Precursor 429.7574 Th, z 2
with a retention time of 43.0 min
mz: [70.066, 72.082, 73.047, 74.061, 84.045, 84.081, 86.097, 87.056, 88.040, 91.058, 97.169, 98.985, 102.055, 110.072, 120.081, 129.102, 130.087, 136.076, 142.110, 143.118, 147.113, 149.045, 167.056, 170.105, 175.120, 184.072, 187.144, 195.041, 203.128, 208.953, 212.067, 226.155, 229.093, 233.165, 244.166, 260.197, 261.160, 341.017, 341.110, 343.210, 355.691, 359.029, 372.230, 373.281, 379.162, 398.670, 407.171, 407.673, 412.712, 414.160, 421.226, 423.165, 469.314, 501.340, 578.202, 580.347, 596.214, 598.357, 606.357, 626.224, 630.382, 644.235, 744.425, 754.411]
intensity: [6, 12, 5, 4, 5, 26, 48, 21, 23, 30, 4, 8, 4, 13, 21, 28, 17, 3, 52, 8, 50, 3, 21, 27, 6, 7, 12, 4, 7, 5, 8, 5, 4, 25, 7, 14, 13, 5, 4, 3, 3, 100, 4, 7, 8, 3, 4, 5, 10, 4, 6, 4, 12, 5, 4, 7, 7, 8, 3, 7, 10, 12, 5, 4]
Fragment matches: 147.113 y1, 244.166 y2, 469.314 y4, 598.357 y5, 261.160 b2, 129.102 y1-H2O, 130.087 y1-NH3, 226.155 y2-H2O, 580.347 y5-H2O, 233.165 a2, 70.066 imm. P, 84.045 imm. E-H2O, 84.081 imm. K-NH3, 86.097 imm. L/I, 102.055 imm. E, 120.081 imm. F
Peptide call: FLEPKPK (confidence 95%)
Modified residues: none | Chemical formula: C42H67N9O10 | Calculated mass: 857.5011 Da | Intensity explained: 35% | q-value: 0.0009 | Order not fixed by the main ion series: F1-L2, P4-K5
Apparently also in the isolation window: NNEQLLK/2 at m/z 429.74, with 229.093 b2, 260.197 y2, 373.281 y3, 501.340 y4, 630.382 y5, 744.425 y6

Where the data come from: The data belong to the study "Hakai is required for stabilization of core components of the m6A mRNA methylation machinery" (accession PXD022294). In terms of species, the sample is from Drosophila melanogaster. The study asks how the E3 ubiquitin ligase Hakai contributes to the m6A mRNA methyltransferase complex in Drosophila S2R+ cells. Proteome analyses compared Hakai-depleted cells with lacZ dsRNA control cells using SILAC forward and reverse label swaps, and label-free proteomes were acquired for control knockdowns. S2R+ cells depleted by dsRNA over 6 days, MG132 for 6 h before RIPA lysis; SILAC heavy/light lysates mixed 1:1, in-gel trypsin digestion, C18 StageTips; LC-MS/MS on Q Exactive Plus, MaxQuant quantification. Experimental condition: strain: S2R+; material: cells; genotype: control knockdown (lacZ dsRNA). Enzymatic digestion was performed using trypsin. These are HCD spectra acquired on Q Exactive Plus.